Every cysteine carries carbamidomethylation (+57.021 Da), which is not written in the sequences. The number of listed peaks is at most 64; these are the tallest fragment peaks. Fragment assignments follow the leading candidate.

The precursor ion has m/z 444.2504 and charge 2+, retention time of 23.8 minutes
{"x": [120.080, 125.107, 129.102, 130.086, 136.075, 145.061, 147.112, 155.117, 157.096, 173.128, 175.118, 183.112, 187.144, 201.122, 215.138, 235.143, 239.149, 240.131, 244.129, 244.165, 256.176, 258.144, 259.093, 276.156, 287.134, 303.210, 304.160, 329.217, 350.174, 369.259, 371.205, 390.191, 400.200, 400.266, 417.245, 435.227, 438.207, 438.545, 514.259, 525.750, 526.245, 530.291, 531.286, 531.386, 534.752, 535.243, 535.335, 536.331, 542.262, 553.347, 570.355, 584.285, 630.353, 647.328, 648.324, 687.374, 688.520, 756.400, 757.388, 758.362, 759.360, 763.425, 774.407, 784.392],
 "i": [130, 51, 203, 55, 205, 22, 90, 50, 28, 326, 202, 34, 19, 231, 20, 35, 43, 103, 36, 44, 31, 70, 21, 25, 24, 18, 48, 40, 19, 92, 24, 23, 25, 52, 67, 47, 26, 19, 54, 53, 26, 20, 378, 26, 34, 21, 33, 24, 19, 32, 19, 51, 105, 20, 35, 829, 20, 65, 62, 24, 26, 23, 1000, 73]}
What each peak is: GV-CO internal (129.102) | SG internal (145.061) | GV internal (157.096) | a2 (173.128) | y1 (175.118) | b2-H2O (183.112) | b2 (201.122) | b3-H2O (240.131) | SGV internal (244.129) | b3 (258.144) | y2-NH3 (287.134) | y2 (304.160) | y3 (417.245) | y4-NH3 (514.259) | y4 (531.286) | y5 (630.353) | y6 (687.374) | y7-H2O (756.400) | y7-NH3 (757.388) | y7 (774.407)
Top hit: LSGVNLER (very strong)
Chemical formula: C37H66N12O13
Matched intensity: 69%
Bond coverage: 7 of 7
Source protein: RNA-directed RNA polymerase (ego-1, G5EBQ3)
Position in protein: 643-650
Protein's organism: Caenorhabditis elegans
Neutral mass: 886.486 Da

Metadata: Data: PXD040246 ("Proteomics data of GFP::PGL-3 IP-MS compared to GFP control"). Taxonomy: Caenorhabditis elegans. The sample: material: embryos; treatment: heat stress (26 °C); extract: GFP-Trap immunoprecipitation. Proteins were proteolysed with trypsin. Which instrument and fragmentation? Orbitrap Exploris 480 and HCD.